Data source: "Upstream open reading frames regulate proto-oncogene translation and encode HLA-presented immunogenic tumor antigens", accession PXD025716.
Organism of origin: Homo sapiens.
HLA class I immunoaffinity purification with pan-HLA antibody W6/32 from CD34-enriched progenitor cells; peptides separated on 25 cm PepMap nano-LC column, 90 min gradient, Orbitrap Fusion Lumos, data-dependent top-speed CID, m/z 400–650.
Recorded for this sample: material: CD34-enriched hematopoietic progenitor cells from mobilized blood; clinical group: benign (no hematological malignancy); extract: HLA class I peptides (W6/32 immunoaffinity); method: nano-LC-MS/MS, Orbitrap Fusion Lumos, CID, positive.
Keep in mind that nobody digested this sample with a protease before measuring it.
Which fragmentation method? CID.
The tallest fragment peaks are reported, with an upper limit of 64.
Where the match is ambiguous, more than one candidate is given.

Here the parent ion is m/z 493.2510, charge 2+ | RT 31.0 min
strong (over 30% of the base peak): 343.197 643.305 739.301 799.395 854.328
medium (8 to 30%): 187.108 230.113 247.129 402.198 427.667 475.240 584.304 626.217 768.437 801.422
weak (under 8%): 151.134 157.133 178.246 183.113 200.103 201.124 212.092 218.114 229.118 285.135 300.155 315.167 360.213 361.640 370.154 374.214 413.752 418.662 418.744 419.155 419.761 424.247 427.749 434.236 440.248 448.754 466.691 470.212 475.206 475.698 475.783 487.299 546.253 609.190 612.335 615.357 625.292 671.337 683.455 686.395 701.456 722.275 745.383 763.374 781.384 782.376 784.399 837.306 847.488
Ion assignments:
- 187.108: y2
- 230.113: b2
- 315.167: y3
- 343.197: b3
- 402.198: y4
- 440.248: b4
- 546.253: y6
- 584.304: b6
- 625.292: y7-H2O
- 643.305: y7
- 671.337: b7
- 781.384: b8-H2O
- 799.395: b8
Best candidate: TQLPGSSQPA
Posterior probability: 99%
Runners-up: none close
Molecular formula: C41H68N12O16
Precursor error: -0.2 ppm
Species: Homo sapiens
Looks chimeric with: SHDDGNIDL, charge 2, m/z 493.22; its peaks: y2 247.129, y3 360.213, b6 626.217, b7 739.301, b8 854.328